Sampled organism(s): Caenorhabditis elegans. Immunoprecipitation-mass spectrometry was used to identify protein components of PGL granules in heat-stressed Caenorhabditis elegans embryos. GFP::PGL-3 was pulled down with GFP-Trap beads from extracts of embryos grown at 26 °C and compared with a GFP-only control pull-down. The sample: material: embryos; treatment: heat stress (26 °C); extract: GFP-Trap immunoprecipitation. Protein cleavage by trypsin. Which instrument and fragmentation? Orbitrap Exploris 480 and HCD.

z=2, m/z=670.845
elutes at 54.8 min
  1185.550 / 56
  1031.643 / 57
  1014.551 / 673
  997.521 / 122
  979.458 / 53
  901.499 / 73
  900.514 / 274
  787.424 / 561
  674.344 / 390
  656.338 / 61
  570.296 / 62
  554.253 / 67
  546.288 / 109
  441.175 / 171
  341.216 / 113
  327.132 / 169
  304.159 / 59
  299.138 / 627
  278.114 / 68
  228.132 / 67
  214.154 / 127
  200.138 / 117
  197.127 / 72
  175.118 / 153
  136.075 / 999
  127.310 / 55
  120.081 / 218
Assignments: imm Y at 136.08, y1 at 175.12, int NL-CO at 200.14, int NL at 228.13, int YN at 278.11, a2 at 299.14, y2 at 304.16, b2 at 327.13, int NLL at 341.22, b3 at 441.18, y4 at 546.29, b4 at 554.25, y5-H2O at 656.34, y5 at 674.34, y6 at 787.42, y7 at 900.51, y8-NH3 at 997.52, y8 at 1014.55
Peptide call: YYNLLQELER, probability 99%
PTMs: none | Molecular formula: C61H93N15O19 | Calculated monoisotopic mass: 1339.6772 Da | Share of listed intensity explained: 86% | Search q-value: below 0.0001 | Neutral mass: 1339.675 Da | Residues the ladder does not order: E7-L8